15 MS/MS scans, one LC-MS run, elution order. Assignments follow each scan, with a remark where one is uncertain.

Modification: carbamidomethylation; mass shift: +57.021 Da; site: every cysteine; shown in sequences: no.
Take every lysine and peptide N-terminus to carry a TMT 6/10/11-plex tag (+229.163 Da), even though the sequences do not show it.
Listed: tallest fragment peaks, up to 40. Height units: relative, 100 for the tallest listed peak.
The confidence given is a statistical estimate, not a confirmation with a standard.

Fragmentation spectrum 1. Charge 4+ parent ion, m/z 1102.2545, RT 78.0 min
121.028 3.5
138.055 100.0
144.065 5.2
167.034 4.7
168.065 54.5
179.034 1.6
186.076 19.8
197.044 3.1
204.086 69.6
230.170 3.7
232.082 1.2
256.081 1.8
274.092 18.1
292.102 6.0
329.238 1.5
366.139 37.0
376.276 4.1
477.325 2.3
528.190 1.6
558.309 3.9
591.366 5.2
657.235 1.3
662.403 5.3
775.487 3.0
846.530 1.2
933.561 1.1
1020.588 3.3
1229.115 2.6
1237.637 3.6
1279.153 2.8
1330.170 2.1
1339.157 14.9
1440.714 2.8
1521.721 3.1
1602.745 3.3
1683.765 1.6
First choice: VNDFNCTTSSVSSALANTK carrying about 1931 Da of N-glycan of unsettled composition, taking the precursor as the M+1 isotope peak - fairly confident
Fragment assignments: 138.06 is HexNAc fragment, 144.07 is HexNAc fragment, 168.07 is HexNAc-2H2O, 186.08 is HexNAc-H2O, 204.09 is HexNAc, 230.17 is whole tag, 329.24 is b1, 366.14 is HexHexNAc, 376.28 is y1, 477.33 is y2, 528.19 is Hex2HexNAc, 558.31 is b3, 591.37 is y3, 662.40 is y4, 775.49 is y5, 846.53 is y6, 933.56 is y7, 1020.59 is y8, 1237.64 is Y0++, 1440.71 is Y2++

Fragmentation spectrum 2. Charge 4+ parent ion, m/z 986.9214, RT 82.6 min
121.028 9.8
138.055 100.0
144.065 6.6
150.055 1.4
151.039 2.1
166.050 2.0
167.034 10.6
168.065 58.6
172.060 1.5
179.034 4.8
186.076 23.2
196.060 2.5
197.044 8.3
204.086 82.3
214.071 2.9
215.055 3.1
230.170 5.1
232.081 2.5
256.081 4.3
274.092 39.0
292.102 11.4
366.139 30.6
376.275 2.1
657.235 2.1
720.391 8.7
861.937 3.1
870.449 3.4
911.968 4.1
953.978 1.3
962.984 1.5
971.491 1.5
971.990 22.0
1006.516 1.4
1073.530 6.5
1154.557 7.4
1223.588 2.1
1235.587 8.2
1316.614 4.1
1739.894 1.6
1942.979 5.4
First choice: FGN[Glycan:HexNAc4Hex5NeuAc2]WSAQPSCK - fairly confident
Mods: an N-glycan of composition HexNAc4Hex5NeuAc2 on N3; Theoretical neutral mass: 3943.6591 Da; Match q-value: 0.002; From protein: Beta-2-glycoprotein 1 (APOH, P33703)
Fragment assignments: 138.06 is HexNAc fragment, 144.07 is HexNAc fragment, 168.07 is HexNAc-2H2O, 186.08 is HexNAc-H2O, 204.09 is HexNAc, 230.17 is whole tag, 274.09 is NeuAc-H2O, 292.10 is NeuAc, 366.14 is HexHexNAc, 376.28 is y1, 657.24 is HexHexNAcNeuAc, 720.39 is y4, 870.45 is Y0++, 971.99 is Y1++, 1006.52 is y7, 1073.53 is Y2++, 1154.56 is Y3++, 1235.59 is Y4++, 1316.61 is Y5++, 1739.89 is Y0, 1942.98 is Y1

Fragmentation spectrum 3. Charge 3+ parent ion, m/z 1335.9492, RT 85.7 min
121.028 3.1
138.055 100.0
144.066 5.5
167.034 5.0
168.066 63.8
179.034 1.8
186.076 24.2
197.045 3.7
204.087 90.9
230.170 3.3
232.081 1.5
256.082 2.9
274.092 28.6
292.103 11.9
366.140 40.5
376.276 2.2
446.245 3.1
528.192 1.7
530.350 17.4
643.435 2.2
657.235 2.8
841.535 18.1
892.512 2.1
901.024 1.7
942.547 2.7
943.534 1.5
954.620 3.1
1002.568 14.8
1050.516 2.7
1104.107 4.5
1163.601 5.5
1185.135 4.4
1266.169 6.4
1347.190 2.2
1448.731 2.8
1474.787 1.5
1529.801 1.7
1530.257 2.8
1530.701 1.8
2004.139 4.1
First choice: TDN[Glycan:HexNAc4Hex5NeuAc2]STVIPTLPGK - fairly confident
Mods: an N-glycan of composition HexNAc4Hex5NeuAc2 on N3; Theoretical neutral mass: 4004.8123 Da; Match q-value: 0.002
Fragment assignments: 138.06 is HexNAc fragment, 144.07 is HexNAc fragment, 168.07 is HexNAc-2H2O, 186.08 is HexNAc-H2O, 204.09 is HexNAc, 230.17 is whole tag, 274.09 is NeuAc-H2O, 292.10 is NeuAc, 366.14 is HexHexNAc, 376.28 is y1, 446.25 is b2, 528.19 is Hex2HexNAc, 530.35 is y3, 643.44 is y4, 657.24 is HexHexNAcNeuAc, 841.54 is y6, 901.02 is Y0++, 954.62 is y7, 1002.57 is Y1++, 1104.11 is Y2++, 1185.14 is Y3++, 1266.17 is Y4++, 1347.19 is Y5++, 2004.14 is Y1

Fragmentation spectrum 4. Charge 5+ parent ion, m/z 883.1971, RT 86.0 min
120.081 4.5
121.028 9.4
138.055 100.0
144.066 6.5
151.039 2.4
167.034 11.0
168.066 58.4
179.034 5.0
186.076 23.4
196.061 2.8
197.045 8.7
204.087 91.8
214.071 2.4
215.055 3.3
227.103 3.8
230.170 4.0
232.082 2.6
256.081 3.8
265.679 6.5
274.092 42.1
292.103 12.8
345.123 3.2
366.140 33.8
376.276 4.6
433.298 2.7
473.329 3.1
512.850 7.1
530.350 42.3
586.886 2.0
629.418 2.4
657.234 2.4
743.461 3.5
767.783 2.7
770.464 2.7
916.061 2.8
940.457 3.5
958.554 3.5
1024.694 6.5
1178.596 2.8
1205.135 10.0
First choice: unknown

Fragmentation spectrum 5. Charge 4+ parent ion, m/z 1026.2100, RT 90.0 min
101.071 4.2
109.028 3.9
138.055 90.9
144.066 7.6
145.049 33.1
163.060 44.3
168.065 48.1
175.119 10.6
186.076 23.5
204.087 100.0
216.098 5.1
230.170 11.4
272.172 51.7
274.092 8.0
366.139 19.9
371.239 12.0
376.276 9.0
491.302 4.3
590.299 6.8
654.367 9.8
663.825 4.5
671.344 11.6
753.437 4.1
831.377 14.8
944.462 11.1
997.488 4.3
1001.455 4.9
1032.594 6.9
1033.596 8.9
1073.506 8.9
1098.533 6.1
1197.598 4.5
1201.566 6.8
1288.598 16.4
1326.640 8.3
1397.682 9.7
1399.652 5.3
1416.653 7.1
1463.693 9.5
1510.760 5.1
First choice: no peptide assigned

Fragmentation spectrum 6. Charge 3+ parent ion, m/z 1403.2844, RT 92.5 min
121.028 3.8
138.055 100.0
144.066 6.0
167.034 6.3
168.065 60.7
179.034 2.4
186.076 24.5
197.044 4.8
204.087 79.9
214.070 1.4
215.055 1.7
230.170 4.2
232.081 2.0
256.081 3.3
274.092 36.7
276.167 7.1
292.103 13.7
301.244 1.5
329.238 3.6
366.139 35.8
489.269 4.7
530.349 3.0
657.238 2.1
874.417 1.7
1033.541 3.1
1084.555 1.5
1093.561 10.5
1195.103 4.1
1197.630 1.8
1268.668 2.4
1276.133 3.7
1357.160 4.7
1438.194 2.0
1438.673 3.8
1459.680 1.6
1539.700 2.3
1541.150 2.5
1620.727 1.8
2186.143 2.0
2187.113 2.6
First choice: VCPQCPLLAPLNDTR carrying about 2223 Da of N-glycan of unsettled composition, taking the precursor as the M+2 isotope peak - fairly confident
Fragment assignments: 138.06 is HexNAc fragment, 144.07 is HexNAc fragment, 168.07 is HexNAc-2H2O, 186.08 is HexNAc-H2O, 204.09 is HexNAc, 230.17 is whole tag, 276.17 is y2, 301.24 is a1, 329.24 is b1, 366.14 is HexHexNAc, 489.27 is b2, 874.42 is b5, 1084.56 is b7, 1093.56 is Y1++, 1195.10 is Y2++, 1197.63 is b8, 1268.67 is b9, 1276.13 is Y3++, 1357.16 is Y4++

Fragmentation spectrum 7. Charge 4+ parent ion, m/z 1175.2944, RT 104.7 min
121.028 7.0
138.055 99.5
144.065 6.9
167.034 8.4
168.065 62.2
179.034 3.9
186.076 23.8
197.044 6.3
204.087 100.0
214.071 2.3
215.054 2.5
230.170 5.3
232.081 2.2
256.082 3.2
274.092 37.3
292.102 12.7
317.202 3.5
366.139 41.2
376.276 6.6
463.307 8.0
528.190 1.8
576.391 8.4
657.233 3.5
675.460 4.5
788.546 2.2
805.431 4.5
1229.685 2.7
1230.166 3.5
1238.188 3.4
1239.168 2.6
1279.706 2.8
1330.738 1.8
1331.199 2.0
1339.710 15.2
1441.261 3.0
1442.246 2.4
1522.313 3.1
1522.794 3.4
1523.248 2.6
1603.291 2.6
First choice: SPYIDNITNYNYLVLSK carrying about 2223 Da of N-glycan of unsettled composition - fairly confident
Fragment assignments: 138.06 is HexNAc fragment, 144.07 is HexNAc fragment, 168.07 is HexNAc-2H2O, 186.08 is HexNAc-H2O, 204.09 is HexNAc, 230.17 is whole tag, 317.20 is b1, 366.14 is HexHexNAc, 376.28 is y1, 463.31 is y2, 528.19 is Hex2HexNAc, 576.39 is y3, 675.46 is y4, 788.55 is y5, 805.43 is b5, 1238.19 is Y0++, 1339.71 is Y1++, 1441.26 is Y2++

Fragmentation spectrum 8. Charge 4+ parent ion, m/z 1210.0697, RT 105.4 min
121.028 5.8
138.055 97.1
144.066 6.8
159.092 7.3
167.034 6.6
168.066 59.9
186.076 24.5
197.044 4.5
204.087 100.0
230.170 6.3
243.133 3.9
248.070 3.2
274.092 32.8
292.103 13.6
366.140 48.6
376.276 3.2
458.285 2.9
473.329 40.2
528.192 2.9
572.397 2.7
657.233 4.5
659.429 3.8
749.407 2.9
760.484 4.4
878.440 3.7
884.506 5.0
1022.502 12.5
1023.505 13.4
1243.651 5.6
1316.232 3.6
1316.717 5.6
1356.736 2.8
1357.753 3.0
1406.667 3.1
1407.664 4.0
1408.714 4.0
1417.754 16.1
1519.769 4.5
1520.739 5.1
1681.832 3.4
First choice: GLQQLDMLDLSNNSLTSVPK plus an N-glycan near 2206 Da; its composition is open - fairly confident
Fragment assignments: 138.06 is HexNAc fragment, 144.07 is HexNAc fragment, 168.07 is HexNAc-2H2O, 186.08 is HexNAc-H2O, 204.09 is HexNAc, 230.17 is whole tag, 274.09 is NeuAc-H2O, 292.10 is NeuAc, 366.14 is HexHexNAc, 376.28 is y1, 473.33 is y2, 528.19 is Hex2HexNAc, 572.40 is y3, 657.23 is HexHexNAcNeuAc, 659.43 is y4, 760.48 is y5, 884.51 is b6, 1243.65 is b9, 1316.23 is Y0++, 1356.74 is b10, 1417.75 is Y1++

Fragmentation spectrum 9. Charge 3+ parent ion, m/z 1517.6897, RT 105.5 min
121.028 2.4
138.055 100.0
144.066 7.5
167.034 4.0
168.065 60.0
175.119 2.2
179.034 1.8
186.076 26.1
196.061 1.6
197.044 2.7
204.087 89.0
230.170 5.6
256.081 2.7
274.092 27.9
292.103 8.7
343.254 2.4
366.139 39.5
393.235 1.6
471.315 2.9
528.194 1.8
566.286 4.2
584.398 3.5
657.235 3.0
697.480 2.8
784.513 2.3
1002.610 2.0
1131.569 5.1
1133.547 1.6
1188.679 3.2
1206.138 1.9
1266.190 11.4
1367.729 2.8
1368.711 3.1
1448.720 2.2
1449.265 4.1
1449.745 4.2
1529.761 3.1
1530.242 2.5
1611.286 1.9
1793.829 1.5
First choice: IQLLSFAGEPLPQNSSLER, glycosylated (about 2223 Da of glycan, composition uncertain) - fairly confident
Fragment assignments: 138.06 is HexNAc fragment, 144.07 is HexNAc fragment, 168.07 is HexNAc-2H2O, 175.12 is y1, 186.08 is HexNAc-H2O, 204.09 is HexNAc, 230.17 is whole tag, 343.25 is b1, 366.14 is HexHexNAc, 471.32 is b2, 528.19 is Hex2HexNAc, 584.40 is b3, 697.48 is b4, 784.51 is b5, 1002.61 is b7, 1188.68 is b9, 1266.19 is Y1++, 1367.73 is Y2++, 1529.76 is Y4++

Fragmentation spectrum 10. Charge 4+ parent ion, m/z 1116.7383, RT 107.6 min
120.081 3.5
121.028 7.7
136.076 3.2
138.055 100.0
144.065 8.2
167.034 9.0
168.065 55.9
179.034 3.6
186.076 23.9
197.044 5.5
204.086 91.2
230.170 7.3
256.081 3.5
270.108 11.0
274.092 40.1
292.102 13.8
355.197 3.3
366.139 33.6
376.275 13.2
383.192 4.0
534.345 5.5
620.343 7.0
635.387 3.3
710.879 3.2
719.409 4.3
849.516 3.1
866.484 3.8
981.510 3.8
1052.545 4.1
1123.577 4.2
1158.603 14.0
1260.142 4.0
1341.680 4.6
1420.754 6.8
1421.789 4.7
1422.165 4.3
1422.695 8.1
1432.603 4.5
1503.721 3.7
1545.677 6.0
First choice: GN[Glycan:HexNAc4Hex5Fuc1NeuAc2]QTWFWDLTTGTK - fairly confident
Mods: an N-glycan of composition HexNAc4Hex5Fuc1NeuAc2 on N2; Theoretical neutral mass: 4462.9349 Da; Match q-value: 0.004
Fragment assignments: 120.08 is imm. F, 138.06 is HexNAc fragment, 144.07 is HexNAc fragment, 168.07 is HexNAc-2H2O, 186.08 is HexNAc-H2O, 204.09 is HexNAc, 230.17 is whole tag, 274.09 is NeuAc-H2O, 292.10 is NeuAc, 366.14 is HexHexNAc, 376.28 is y1, 534.35 is y3, 635.39 is y4, 719.41 is y5-NH3, 849.52 is y6, 1158.60 is Y1++, 1260.14 is Y2++, 1422.17 is Y4++

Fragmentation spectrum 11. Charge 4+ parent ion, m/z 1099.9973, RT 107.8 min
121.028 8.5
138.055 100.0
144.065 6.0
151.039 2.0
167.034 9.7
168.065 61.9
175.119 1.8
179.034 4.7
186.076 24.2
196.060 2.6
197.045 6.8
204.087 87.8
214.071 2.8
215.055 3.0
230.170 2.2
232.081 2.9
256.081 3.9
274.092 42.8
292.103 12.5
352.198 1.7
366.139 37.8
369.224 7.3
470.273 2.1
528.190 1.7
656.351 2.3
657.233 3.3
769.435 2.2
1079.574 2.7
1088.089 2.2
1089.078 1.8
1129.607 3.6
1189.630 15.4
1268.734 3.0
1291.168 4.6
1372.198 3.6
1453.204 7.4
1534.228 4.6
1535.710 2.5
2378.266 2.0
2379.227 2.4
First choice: FANETDSTVLVIWTPPR with an N-glycan of about 2222 Da, composition not settled - fairly confident
Fragment assignments: 138.06 is HexNAc fragment, 144.07 is HexNAc fragment, 168.07 is HexNAc-2H2O, 175.12 is y1, 186.08 is HexNAc-H2O, 204.09 is HexNAc, 230.17 is whole tag, 274.09 is NeuAc-H2O, 292.10 is NeuAc, 352.20 is y3-NH3, 366.14 is HexHexNAc, 369.22 is y3, 470.27 is y4, 528.19 is Hex2HexNAc, 656.35 is y5, 657.23 is HexHexNAcNeuAc, 769.44 is y6, 1088.09 is Y0++, 1189.63 is Y1++, 1268.73 is y11, 1291.17 is Y2++, 1372.20 is Y3++, 1453.20 is Y4++

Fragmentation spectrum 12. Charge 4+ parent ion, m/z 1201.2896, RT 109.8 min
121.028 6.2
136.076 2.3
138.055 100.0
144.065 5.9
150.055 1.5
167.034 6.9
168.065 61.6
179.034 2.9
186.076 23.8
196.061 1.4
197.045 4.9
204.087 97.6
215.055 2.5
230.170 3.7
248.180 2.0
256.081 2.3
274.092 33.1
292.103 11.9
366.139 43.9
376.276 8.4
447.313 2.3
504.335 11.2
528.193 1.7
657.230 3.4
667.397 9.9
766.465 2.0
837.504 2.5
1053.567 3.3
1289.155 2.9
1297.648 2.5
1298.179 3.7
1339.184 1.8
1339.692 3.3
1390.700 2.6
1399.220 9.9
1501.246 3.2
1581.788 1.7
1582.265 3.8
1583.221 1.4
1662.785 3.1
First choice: SLTFNETYQDISEAVYGAK plus an N-glycan near 2206 Da; its composition is open, taking the precursor as the M+2 isotope peak - fairly confident
Fragment assignments: 136.08 is imm. Y, 138.06 is HexNAc fragment, 144.07 is HexNAc fragment, 168.07 is HexNAc-2H2O, 186.08 is HexNAc-H2O, 204.09 is HexNAc, 230.17 is whole tag, 274.09 is NeuAc-H2O, 292.10 is NeuAc, 366.14 is HexHexNAc, 376.28 is y1, 447.31 is y2, 504.34 is y3, 528.19 is Hex2HexNAc, 657.23 is HexHexNAcNeuAc, 667.40 is y4, 766.47 is y5, 837.50 is y6, 1399.22 is Y1++, 1581.79 is Y3++

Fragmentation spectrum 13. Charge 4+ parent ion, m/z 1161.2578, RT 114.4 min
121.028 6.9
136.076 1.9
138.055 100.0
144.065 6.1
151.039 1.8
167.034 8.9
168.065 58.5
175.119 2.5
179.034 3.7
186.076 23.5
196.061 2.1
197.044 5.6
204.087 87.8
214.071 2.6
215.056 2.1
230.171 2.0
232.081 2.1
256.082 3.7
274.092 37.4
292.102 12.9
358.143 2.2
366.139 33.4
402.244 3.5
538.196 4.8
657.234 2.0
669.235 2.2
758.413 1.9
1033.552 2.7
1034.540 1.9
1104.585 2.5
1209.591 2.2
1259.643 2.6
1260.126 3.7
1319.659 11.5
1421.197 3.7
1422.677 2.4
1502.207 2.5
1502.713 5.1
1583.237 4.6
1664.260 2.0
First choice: DCN[Glycan:HexNAc4Hex5NeuAc2]NSGILEVAGFALQDINR as its M+2 isotope - fairly confident
Mods: an N-glycan of composition HexNAc4Hex5NeuAc2 on N3; Theoretical neutral mass: 4638.9838 Da; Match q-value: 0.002; From protein: Histidine-rich glycoprotein (FETUB, A0A8C0NY37)
Fragment assignments: 138.06 is HexNAc fragment, 144.07 is HexNAc fragment, 168.07 is HexNAc-2H2O, 175.12 is y1, 186.08 is HexNAc-H2O, 204.09 is HexNAc, 230.17 is whole tag, 274.09 is NeuAc-H2O, 292.10 is NeuAc, 366.14 is HexHexNAc, 402.24 is y3, 657.23 is HexHexNAcNeuAc, 758.41 is y6, 1033.55 is y9, 1104.59 is y10, 1319.66 is Y1++, 1421.20 is Y2++, 1502.21 is Y3++, 1502.71 is Y3++ iso1, 1583.24 is Y4++, 1664.26 is Y5++

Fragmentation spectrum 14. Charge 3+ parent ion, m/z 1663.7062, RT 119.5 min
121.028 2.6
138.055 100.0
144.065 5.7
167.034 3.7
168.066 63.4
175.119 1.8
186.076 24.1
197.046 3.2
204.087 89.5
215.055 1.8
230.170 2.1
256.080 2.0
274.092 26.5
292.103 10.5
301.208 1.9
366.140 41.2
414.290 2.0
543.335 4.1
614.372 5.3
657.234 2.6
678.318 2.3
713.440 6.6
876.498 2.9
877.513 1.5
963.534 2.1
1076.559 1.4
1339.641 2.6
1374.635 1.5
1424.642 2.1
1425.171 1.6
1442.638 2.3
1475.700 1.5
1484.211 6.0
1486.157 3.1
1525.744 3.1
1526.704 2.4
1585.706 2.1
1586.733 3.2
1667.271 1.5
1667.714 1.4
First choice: unidentified

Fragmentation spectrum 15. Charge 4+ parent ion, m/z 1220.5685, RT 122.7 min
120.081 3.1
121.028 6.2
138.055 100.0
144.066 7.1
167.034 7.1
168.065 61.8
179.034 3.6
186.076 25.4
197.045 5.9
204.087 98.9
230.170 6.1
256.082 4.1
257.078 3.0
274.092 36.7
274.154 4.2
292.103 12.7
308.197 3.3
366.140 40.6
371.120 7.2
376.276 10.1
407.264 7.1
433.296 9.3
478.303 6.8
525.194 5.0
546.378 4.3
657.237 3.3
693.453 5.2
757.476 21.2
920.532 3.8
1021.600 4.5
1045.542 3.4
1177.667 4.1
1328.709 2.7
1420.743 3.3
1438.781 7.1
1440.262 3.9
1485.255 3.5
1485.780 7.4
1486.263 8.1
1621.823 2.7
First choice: not identified

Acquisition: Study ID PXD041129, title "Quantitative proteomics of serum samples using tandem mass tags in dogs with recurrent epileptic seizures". The sample was obtained from Canis lupus. Serum proteins reduced, alkylated, acetone precipitated, trypsin digested, TMT six-plex labeled, combined with internal standard pool; nanoLC C18 120 min gradient, Q Exactive Plus DDA Top8. Sample details: material: serum. Proteolysis was carried out with trypsin.